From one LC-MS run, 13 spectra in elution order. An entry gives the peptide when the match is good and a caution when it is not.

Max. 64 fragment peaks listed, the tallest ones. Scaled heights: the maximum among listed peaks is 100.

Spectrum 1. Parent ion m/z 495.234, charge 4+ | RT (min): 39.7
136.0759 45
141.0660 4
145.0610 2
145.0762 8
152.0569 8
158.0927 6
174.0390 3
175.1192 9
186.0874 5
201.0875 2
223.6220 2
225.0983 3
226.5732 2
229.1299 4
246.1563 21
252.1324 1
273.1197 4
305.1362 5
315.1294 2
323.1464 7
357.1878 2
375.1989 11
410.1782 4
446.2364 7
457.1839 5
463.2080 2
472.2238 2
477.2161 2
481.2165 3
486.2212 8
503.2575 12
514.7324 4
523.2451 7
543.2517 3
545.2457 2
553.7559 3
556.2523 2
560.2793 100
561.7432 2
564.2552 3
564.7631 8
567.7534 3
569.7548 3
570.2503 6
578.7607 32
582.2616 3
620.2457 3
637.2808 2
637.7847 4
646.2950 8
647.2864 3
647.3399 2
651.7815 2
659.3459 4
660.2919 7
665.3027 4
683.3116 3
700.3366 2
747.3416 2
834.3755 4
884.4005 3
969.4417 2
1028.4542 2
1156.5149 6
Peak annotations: 136.08 [immonium Y], 145.06 [internal GS], 158.09 [y1-NH3], 175.12 [y1], 201.09 [internal EA], 252.13 [y5++], 503.26 [y5], 543.25 [y6-NH3], 545.25 [b4], 560.28 [y6], 747.34 [y8-NH3]
Match: AFYYPEEAGLAFGGPGSSR picked at isotope +2, 60%; other, 40%

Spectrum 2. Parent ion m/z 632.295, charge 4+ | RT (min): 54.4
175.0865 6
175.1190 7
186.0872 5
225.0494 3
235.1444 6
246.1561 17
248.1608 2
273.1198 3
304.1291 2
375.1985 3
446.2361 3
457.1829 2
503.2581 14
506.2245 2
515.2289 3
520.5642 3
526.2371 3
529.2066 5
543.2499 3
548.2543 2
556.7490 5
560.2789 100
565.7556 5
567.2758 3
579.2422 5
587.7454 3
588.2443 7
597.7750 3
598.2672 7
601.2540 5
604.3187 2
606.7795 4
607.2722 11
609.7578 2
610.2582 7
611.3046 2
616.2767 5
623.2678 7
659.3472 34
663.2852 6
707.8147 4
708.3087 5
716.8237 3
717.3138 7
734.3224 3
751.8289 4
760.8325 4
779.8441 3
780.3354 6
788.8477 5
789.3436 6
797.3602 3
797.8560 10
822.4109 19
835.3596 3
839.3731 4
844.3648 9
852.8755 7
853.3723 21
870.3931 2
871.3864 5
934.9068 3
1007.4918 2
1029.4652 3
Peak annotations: 175.12 [y1], 186.09 [internal NA], 246.16 [y2], 273.12 [internal SGQ], 304.13 [internal TW[+15.9949]], 375.20 [y3], 446.24 [y4], 503.26 [y5], 506.22 [b9-NH3++], 526.24 [b14+++], 543.25 [y6-NH3], 548.25 [b4], 556.75 [b10-NH3++], 560.28 [y6], 606.78 [b11-H2O++], 607.27 [b11-NH3++], 659.35 [y7], 707.81 [b12-H2O++], 708.31 [b12-NH3++], 716.82 [b12++], 751.83 [b13-NH3++], 779.84 [b14-H2O++], 780.34 [b14-NH3++], 788.85 [b14++], 789.34 [b14++ 13C], 822.41 [y8], 844.36 [b15-NH3++], 852.88 [b15++], 853.37 [b7-NH3], 870.39 [b7], 1007.49 [y10]
Match: NNYRNAHSATTW[+15.9949]SGQYVGGAEAR, 70%; other, 30%

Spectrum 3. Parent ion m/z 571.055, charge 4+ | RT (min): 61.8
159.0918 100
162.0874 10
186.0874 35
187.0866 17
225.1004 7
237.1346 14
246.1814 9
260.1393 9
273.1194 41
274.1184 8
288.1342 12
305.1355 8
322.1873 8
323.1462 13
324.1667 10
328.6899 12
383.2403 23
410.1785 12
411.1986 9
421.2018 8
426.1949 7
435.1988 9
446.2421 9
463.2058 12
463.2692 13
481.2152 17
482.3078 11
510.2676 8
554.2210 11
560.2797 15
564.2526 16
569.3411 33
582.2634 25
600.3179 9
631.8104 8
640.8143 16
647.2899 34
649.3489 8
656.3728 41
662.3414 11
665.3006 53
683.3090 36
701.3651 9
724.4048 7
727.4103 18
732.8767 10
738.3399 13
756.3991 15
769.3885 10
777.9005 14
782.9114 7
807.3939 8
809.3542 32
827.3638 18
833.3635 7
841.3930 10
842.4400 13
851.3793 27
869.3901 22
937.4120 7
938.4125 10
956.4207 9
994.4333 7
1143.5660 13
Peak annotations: 246.18 [y2], 322.19 [internal AIH], 324.17 [internal SVH], 328.69 [y6++], 383.24 [y3], 411.20 [internal SSVH], 446.24 [b4], 482.31 [y4], 569.34 [y5], 600.32 [b5-NH3], 631.81 [y12-H2O++], 640.81 [y12++], 656.37 [y6], 662.34 [b12-NH3++], 701.37 [b6-NH3], 727.41 [y7], 732.88 [y14++], 769.39 [b14-NH3++], 777.90 [b14++], 842.44 [y8], 1143.57 [y11]
Match: KM[+15.9949]GIK[+43.0058]TVAIHSDVDASSVHVK, 60%; K[+43.0058]M[+15.9949]GIKTVAIHSDVDASSVHVK, 15%; [+43.0058]-KM[+15.9949]GIKTVAIHSDVDASSVHVK, 10%; other, 15%
The site of the modification is ambiguous.
Organism: Homo sapiens

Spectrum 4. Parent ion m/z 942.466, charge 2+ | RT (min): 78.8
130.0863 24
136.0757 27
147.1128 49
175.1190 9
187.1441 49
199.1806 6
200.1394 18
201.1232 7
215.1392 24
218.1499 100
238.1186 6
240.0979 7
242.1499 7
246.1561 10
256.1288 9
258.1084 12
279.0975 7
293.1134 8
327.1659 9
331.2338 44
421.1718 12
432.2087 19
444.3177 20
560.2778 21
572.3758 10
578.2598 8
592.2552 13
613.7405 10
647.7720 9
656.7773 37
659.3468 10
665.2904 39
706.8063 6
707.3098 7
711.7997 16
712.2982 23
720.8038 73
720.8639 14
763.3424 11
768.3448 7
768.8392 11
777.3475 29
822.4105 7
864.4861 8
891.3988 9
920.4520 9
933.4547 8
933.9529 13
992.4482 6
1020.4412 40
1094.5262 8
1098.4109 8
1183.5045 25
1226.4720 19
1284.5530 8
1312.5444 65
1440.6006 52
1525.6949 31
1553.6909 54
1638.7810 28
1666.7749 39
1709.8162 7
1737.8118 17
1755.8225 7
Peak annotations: 130.09 [y1-NH3], 136.08 [immonium Y], 147.11 [y1], 187.14 [a2], 200.14 [y2-H2O], 201.12 [y2-NH3], 215.14 [b2], 218.15 [y2], 240.10 [internal QE-H2O], 242.15 [internal QL], 258.11 [internal QE], 293.11 [internal EY], 331.23 [y3], 421.17 [internal QEY], 444.32 [y4], 572.38 [y5], 592.26 [b9++], 647.77 [b10-H2O++], 656.78 [b10++], 711.80 [b11-H2O++], 712.30 [b11-NH3++], 720.80 [b11++], 720.86 [y11++], 763.34 [b6], 768.34 [b12-H2O++], 768.84 [b12-NH3++], 777.35 [b12++], 864.49 [y7], 891.40 [b7], 933.45 [precursor-H2O++], 933.95 [precursor-NH3++], 992.45 [a8], 1020.44 [b8], 1183.50 [b9], 1284.55 [a10], 1312.54 [b10], 1440.60 [b11], 1525.69 [a12], 1553.69 [b12], 1638.78 [a13], 1666.77 [b13], 1709.82 [a14], 1737.81 [b14]
Match: TLNDM[+31.9898]RQEYEQLIAK, 90%
Formula: C79H130N22O29S | Organism: Homo sapiens

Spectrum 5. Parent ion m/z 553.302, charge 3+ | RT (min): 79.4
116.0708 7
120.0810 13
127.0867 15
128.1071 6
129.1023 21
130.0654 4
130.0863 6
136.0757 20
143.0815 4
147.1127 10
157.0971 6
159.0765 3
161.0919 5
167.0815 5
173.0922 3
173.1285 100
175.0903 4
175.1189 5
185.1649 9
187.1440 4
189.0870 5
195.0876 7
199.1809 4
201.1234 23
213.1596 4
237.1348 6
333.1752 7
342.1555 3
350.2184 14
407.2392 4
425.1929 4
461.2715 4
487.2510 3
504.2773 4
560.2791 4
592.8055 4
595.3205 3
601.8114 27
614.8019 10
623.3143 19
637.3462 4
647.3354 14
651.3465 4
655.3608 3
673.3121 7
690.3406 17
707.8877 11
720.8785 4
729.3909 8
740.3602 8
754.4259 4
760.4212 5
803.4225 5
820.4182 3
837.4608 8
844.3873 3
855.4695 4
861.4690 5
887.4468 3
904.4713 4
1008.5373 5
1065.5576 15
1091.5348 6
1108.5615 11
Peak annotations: 120.08 [immonium F], 129.10 [y1-H2O], 130.09 [y1-NH3], 147.11 [y1], 173.13 [a2], 185.16 [internal VI-CO], 195.09 [internal HG], 201.12 [b2], 213.16 [internal VI], 237.13 [internal VH], 333.18 [y3], 342.16 [internal HGF], 350.22 [internal IVH], 407.24 [internal IVHG], 487.25 [y4-NH3], 504.28 [y4], 614.80 [y11-NH3++], 623.31 [y11++], 673.31 [y6-NH3], 690.34 [y6], 720.88 [y13-NH3++], 729.39 [y13++], 754.43 [b7], 803.42 [y7], 837.46 [b8-H2O], 855.47 [b8], 887.45 [y8-NH3], 904.47 [y8], 1091.53 [y10-NH3], 1108.56 [y10]
Match: TVIVHGFTLGEK[+43.0058]GEK, 90%
Formula: C74H120N20O23 | Organism: Homo sapiens

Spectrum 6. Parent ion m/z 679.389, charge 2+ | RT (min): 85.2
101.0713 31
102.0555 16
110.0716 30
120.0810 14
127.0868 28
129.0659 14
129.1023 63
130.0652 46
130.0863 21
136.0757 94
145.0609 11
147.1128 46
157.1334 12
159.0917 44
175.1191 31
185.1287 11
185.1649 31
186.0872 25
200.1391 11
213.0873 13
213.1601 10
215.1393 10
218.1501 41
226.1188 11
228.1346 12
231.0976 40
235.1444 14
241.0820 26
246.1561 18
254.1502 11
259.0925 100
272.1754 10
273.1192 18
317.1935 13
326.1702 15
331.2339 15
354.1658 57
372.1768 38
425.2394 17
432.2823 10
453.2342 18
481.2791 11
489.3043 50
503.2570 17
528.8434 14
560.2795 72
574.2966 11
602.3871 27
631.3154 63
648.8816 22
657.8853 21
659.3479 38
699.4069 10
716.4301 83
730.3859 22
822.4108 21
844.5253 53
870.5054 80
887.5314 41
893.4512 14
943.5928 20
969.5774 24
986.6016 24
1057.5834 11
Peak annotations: 102.06 [a1], 129.10 [y1-H2O], 130.09 [y1-NH3], 147.11 [y1], 157.13 [internal IA-CO], 185.13 [internal IA], 185.16 [internal LV-CO], 200.14 [y2-H2O], 213.16 [internal LV], 215.14 [internal TI], 218.15 [y2], 228.13 [internal NL], 231.10 [a2], 241.08 [b2-H2O], 259.09 [b2], 331.23 [y3], 354.17 [b3-H2O], 372.18 [b3], 432.28 [y4], 453.23 [b4-H2O], 489.30 [y5], 602.39 [y6], 699.41 [y7-NH3], 716.43 [y7], 870.51 [y8-NH3], 887.53 [y8], 969.58 [y9-NH3], 986.60 [y9]
Match: EELVK[+43.0058]NLGTIAK, 90%
Formula: C59H104N16O20 | Organism: Homo sapiens

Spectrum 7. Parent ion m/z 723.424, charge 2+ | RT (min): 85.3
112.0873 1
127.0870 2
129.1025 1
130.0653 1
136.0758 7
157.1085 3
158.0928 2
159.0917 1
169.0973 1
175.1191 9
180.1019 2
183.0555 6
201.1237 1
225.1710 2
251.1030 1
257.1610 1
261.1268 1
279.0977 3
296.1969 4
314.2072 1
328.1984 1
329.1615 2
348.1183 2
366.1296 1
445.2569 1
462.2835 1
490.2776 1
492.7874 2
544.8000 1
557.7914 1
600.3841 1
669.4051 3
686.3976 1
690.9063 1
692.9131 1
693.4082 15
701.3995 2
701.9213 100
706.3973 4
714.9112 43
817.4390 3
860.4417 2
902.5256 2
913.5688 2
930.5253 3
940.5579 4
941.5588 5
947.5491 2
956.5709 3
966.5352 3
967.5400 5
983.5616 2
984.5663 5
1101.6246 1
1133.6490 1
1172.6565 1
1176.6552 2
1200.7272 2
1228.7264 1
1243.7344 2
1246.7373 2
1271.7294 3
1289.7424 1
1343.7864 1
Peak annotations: 112.09 [immonium R-NH3], 136.08 [immonium Y], 157.11 [y1-H2O], 158.09 [y1-NH3], 175.12 [y1], 257.16 [y2-NH3], 328.20 [y3-NH3], 462.28 [a4], 490.28 [b4], 686.40 [b6], 714.91 [precursor-NH3++], 817.44 [b7], 902.53 [a8], 930.53 [b8], 956.57 [y8], 1101.62 [b9], 1172.66 [b10], 1176.66 [y10], 1243.73 [a11], 1271.73 [b11], 1289.74 [y11]
Match: RIGYPVMIK[+43.0058]AVR, 75%; other, 25%

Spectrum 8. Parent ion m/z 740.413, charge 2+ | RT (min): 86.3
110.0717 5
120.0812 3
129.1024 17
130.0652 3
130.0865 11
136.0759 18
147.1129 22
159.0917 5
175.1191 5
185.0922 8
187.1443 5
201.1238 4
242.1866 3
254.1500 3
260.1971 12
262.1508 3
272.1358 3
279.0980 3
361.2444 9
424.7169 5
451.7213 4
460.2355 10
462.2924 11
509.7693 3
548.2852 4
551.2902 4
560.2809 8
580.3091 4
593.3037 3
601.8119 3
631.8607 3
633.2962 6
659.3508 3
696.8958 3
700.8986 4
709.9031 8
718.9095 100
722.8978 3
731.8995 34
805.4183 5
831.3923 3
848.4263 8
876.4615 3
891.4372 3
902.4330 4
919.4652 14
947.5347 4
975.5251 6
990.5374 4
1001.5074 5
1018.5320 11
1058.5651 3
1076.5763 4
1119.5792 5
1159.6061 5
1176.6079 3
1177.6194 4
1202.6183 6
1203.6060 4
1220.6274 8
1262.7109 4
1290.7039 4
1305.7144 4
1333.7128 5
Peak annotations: 129.10 [y1-H2O], 130.09 [y1-NH3], 136.08 [immonium Y], 147.11 [y1], 201.12 [internal VT], 242.19 [y2-H2O], 260.20 [y2], 272.14 [b2], 279.10 [internal DY], 361.24 [y3], 424.72 [b6++], 451.72 [b7-NH3++], 460.24 [b7++], 462.29 [y4], 509.77 [b8++], 548.29 [b4], 551.29 [b9-H2O++], 601.81 [b10-H2O++], 731.90 [precursor-NH3++], 831.39 [b6-NH3], 848.43 [b6], 902.43 [b7-NH3], 919.47 [b7], 990.54 [a8], 1001.51 [b8-NH3], 1018.53 [b8], 1119.58 [b9], 1202.62 [b10-H2O], 1203.61 [b10-NH3], 1220.63 [b10], 1305.71 [y11-H2O], 1333.71 [b11]
Match: RDYLK[+43.0058]EAVTTLK, 85%; other, 15%
Formula: C65H110N18O21 | Organism: Homo sapiens

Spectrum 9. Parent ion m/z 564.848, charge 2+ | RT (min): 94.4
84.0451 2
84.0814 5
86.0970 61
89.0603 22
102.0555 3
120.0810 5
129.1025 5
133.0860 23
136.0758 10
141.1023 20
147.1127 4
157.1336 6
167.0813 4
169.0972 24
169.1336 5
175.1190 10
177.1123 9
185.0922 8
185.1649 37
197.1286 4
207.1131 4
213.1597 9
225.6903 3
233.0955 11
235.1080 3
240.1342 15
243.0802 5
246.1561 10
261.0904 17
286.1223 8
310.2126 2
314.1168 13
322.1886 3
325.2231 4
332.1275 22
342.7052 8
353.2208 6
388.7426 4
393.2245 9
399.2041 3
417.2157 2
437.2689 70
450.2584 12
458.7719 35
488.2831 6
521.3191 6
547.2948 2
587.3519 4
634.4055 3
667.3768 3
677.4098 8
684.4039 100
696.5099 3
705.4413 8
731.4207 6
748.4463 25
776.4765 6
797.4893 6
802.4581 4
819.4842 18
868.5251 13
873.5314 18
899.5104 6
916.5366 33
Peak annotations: -
Match: unidentified

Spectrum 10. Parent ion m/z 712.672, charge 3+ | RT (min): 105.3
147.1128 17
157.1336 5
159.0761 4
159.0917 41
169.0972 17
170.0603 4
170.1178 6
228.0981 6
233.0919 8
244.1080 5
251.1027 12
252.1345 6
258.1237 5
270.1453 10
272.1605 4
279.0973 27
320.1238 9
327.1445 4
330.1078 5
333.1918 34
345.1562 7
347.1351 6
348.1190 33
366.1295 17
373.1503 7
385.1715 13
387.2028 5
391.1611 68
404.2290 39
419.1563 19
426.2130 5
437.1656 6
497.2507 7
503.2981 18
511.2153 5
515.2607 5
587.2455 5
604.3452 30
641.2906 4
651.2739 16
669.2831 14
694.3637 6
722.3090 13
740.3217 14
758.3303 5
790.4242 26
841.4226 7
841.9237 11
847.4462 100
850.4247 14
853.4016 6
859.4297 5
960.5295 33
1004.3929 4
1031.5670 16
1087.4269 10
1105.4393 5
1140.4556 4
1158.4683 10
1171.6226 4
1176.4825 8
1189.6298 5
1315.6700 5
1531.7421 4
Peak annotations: 147.11 [y1], 159.08 [internal SA], 159.09 [immonium W], 169.10 [internal AP], 228.10 [internal S[-18.0106]GT], 244.11 [internal GW], 251.10 [a2], 252.13 [internal PAT-H2O], 258.12 [internal AW], 270.15 [internal PAT], 272.16 [internal TVA], 279.10 [b2], 327.14 [internal GWT-H2O], 333.19 [y2], 345.16 [internal GWT], 348.12 [b3-H2O], 366.13 [b3], 385.17 [internal PATD], 387.20 [y3-NH3], 404.23 [y3], 419.16 [b4-H2O], 437.17 [b4], 503.30 [y4], 511.22 [internal PATDGS[-18.0106]], 587.25 [b6-H2O], 604.35 [y5], 790.42 [y6], 841.42 [y17-H2O++], 841.92 [y17-H2O++ 13C], 847.45 [y7], 850.42 [y17++], 960.53 [y8], 1004.39 [b11], 1031.57 [y9], 1087.43 [b12-H2O], 1105.44 [b12], 1158.47 [b13-H2O], 1171.62 [y11-H2O], 1176.48 [b13], 1189.63 [y11], 1315.67 [y13], 1531.74 [y15]
Match: YDSAPATDGS[-18.0106]GTALGWTVAWK, 35%; YDSAPATD[-18.0106]GSGTALGWTVAWK, 30%; YDSAPAT[-18.0106]DGSGTALGWTVAWK, 10%; YDSAPATDGSGT[-18.0106]ALGWTVAWK, 10%; other, 15%
The site of the modification is ambiguous.
Organism: Streptomyces avidinii

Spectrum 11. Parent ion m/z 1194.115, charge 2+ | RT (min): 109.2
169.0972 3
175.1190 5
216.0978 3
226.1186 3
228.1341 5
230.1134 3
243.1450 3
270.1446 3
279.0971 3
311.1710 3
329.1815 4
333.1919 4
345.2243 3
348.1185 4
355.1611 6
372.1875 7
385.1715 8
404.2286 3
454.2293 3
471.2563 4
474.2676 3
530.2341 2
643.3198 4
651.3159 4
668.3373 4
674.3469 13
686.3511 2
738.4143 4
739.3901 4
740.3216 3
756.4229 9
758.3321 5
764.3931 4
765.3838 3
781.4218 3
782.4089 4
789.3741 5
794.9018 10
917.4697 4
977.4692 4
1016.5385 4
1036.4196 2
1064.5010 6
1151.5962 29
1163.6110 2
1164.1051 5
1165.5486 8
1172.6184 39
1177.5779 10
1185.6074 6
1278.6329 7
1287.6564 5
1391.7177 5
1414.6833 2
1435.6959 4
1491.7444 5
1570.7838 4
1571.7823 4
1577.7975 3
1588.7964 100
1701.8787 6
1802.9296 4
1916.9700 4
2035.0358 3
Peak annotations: 175.12 [y1], 216.10 [internal NT], 226.12 [b2-NH3], 243.15 [b2], 311.17 [internal NTI-H2O], 329.18 [internal NTI], 345.22 [y3], 355.16 [b3-NH3], 372.19 [b3], 454.23 [b4-NH3], 471.26 [b4], 474.27 [y4], 668.34 [b6-H2O], 674.35 [y6], 686.35 [b6], 781.42 [b7-H2O], 782.41 [b7-NH3], 789.37 [y7], 794.90 [y15++], 917.47 [y8], 1016.54 [y9], 1172.62 [y11], 1185.61 [precursor-NH3++], 1287.66 [y12], 1491.74 [y14], 1570.78 [y15-H2O], 1571.78 [y15-NH3], 1588.80 [y15], 1701.88 [y16], 1802.93 [y17], 1916.97 [y18]
Match: K[+43.0058]AEVNTIPGFDGVVKDAEEAVR, 65%; [+43.0058]-KAEVNTIPGFDGVVKDAEEAVR, 25%
The site of the modification is ambiguous.
Organism: Homo sapiens

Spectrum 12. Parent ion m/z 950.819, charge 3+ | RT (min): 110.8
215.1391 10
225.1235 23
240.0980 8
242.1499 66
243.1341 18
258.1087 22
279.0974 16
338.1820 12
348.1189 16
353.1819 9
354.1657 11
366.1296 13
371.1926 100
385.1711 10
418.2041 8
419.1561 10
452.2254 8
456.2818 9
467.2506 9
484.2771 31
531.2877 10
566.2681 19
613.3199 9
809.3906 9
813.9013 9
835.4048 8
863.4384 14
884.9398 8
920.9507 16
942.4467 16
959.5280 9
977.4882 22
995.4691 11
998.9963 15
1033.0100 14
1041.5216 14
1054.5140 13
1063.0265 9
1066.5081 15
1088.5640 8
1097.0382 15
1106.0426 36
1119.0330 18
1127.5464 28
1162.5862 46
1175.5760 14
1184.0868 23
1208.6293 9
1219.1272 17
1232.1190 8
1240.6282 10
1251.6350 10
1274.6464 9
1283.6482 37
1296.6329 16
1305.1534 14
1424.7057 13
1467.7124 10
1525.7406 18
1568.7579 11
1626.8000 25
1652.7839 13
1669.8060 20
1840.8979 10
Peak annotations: 215.14 [internal EI-CO], 225.12 [b2-NH3], 240.10 [internal QE-H2O], 242.15 [b2], 243.13 [internal EI], 258.11 [internal QE], 353.18 [b3-H2O], 354.17 [b3-NH3], 371.19 [b3], 418.20 [y3], 456.28 [a4], 467.25 [b4-NH3], 484.28 [b4], 531.29 [y4], 835.40 [y13++], 884.94 [y14++], 942.45 [y15++], 959.53 [y7], 999.00 [y16++], 1054.51 [y17-NH3++], 1063.03 [y17++], 1088.56 [y8], 1119.03 [y18-NH3++], 1127.55 [y18++], 1175.58 [y19-NH3++], 1184.09 [y19++], 1232.12 [y20-NH3++], 1240.63 [y20++], 1251.64 [y9], 1296.63 [y21-NH3++], 1305.15 [y21++], 1467.71 [y11], 1568.76 [y12], 1652.78 [y13-NH3], 1669.81 [y13]
Match: IQEIIEQLDVTTSEYEKEK[+43.0058]LNER, 45%; IQEIIEQLDVTTSEYEK[+43.0058]EKLNER, 40%; other, 15%
The site of the modification is ambiguous.
Organism: Homo sapiens

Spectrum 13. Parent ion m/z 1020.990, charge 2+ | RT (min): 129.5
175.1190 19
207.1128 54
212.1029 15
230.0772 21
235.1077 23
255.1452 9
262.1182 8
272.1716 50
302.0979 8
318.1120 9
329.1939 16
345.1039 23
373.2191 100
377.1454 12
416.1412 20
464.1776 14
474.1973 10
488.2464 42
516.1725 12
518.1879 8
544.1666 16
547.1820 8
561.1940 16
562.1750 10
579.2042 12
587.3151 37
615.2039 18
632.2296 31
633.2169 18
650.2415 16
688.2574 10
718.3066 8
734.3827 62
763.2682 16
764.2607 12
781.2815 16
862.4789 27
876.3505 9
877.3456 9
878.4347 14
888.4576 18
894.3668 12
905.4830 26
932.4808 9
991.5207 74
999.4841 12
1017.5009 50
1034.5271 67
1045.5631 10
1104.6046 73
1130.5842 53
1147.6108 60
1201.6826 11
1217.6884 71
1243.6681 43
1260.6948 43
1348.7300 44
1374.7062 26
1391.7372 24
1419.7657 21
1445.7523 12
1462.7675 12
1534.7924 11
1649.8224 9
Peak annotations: 175.12 [y1], 207.11 [a2], 230.08 [internal ND], 235.11 [b2], 255.15 [y2-NH3], 262.12 [internal FN], 272.17 [y2], 302.10 [internal DDA], 318.11 [internal DAM], 345.10 [internal NDD], 373.22 [y3], 377.15 [internal FND], 416.14 [internal NDDA], 464.18 [b4], 488.25 [y4], 561.19 [b5-H2O], 562.18 [b5-NH3], 579.20 [b5], 587.32 [y5], 632.23 [b6-H2O], 633.22 [b6-NH3], 650.24 [b6], 734.38 [y6], 763.27 [b7-H2O], 764.26 [b7-NH3], 781.28 [b7], 876.35 [b8-H2O], 877.35 [b8-NH3], 888.46 [y7-NH3], 894.37 [b8], 905.48 [y7], 1017.50 [y8-NH3], 1034.53 [y8], 1130.58 [y9-NH3], 1147.61 [y9], 1243.67 [y10-NH3], 1260.69 [y10], 1374.71 [y11-NH3], 1391.74 [y11], 1445.75 [y12-NH3], 1462.77 [y12]
Match: SFNDDAMLIEK[+43.0058]FVDTPR, 90%
Formula: C89H137N23O30S | Organism: Homo sapiens

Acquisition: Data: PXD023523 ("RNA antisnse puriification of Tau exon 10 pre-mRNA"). The sample comes from Homo sapiens. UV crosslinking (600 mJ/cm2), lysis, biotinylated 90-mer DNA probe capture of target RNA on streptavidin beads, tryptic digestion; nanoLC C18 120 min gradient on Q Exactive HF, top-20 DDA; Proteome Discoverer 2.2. The protease here was trypsin. Spectra were recorded on Q Exactive HF using HCD fragmentation.